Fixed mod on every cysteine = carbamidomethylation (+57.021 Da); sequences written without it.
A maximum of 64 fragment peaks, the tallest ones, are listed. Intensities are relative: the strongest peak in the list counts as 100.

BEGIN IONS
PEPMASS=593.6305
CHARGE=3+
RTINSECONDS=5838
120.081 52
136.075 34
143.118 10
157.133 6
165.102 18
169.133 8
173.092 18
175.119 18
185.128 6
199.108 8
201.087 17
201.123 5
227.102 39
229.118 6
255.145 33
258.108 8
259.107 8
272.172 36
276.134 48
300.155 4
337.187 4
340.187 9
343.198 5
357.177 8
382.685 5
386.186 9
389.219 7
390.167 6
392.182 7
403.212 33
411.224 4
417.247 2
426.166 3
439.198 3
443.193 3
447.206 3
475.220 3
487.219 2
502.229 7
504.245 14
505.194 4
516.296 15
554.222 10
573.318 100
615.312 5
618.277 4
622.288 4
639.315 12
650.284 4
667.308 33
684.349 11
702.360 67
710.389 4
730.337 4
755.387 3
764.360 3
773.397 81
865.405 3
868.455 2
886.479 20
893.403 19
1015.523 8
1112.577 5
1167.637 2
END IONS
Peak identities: 175.119 [y1+]; 272.172 [y2+]; 403.212 [y3+]; 516.296 [y4+]; 573.318 [y5+]; 702.360 [y6+]; 773.397 [y7+]; 886.479 [y8+]; 1015.523 [y9+]; 1112.577 [y10+]; 276.134 [b2+]; 389.219 [b3+]; 504.245 [b4+]; 667.308 [b5+]; 764.360 [b6+]; 893.403 [b7+]; 255.145 [y2-NH3+]; 386.186 [y3-NH3+]; 684.349 [y6-H2O+]; 755.387 [y7-H2O+]; 259.107 [b2-NH3+]; 487.219 [b4-NH3+]; 650.284 [b5-NH3+]; 639.315 [a5+]; 865.405 [a7+]; 157.133 [internal IA-CO]; 173.092 [internal AE-CO]; 185.128 [internal IA]; 199.108 [internal PE-CO]; 201.087 [internal AE]; 201.123 [internal ID-CO]; 227.102 [internal PE]; 229.118 [internal ID]; 258.108 [internal AEG]; 300.155 [internal EGI]; 340.187 [internal PEI]; 357.177 [internal QID]; 390.167 [internal YPE]; 392.182 [internal IDY]; 411.224 [internal PEIA]; 505.194 [internal DYPE]; 120.081 [F immonium]; 136.075 [Y immonium]
ID: FQIDYPEIAEGIMPR, probability 99%
Modifications: none
Chemical formula: C81H123N19O24S
Calculated mass: 1777.8709 Da
Precursor mass error: -0.7 ppm
Matched intensity: 88%
Backbone bonds with an ion: 13 of 14
Neutral mass: 1777.870 Da
Termini: one end was not made by the enzyme
Stretches of unproven order: F1-Q2

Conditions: The study's record names Homo sapiens and Mus musculus. Peptides were produced with trypsin as the protease. Spectra from Orbitrap Exploris 480.